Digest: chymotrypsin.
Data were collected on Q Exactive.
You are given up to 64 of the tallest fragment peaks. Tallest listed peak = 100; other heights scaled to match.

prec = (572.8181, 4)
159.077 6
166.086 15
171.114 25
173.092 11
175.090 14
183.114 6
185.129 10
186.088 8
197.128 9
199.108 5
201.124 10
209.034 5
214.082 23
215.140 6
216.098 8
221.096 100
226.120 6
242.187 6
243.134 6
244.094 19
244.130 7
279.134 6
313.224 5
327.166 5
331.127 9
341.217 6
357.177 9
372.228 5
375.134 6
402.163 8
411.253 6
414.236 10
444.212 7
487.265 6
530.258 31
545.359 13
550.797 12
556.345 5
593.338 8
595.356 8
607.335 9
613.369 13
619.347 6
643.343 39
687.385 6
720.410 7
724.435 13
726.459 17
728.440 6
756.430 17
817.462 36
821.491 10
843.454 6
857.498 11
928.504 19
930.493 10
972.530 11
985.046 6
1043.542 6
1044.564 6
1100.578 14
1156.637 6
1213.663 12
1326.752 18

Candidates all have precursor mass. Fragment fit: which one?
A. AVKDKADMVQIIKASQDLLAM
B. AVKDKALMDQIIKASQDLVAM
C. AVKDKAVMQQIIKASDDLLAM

Answer: B

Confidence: high, 99%
Peak labels: 159.077 internal-AS, 171.114 b2, 185.129 internal-AL, 199.108 b4-NH3^2, 216.098 internal-SQ, 221.096 y2, 242.187 internal-IK, 244.094 internal-DQ, 244.130 internal-KD, 313.224 internal-KAL, 331.127 internal-SQD, 357.177 internal-DQI, 372.228 internal-KDK, 375.134 internal-MDQ, 402.163 internal-ASQD, 414.236 b4, 444.212 internal-SQDL, 550.797 b10^2, 595.356 b6-H2O, 607.335 b11^2, 613.369 b6, 619.347 b17^3, 726.459 b7, 857.498 b8, 928.504 b17^2, 972.530 b9, 985.046 b18^2, 1100.578 b10, 1213.663 b11, 1326.752 b12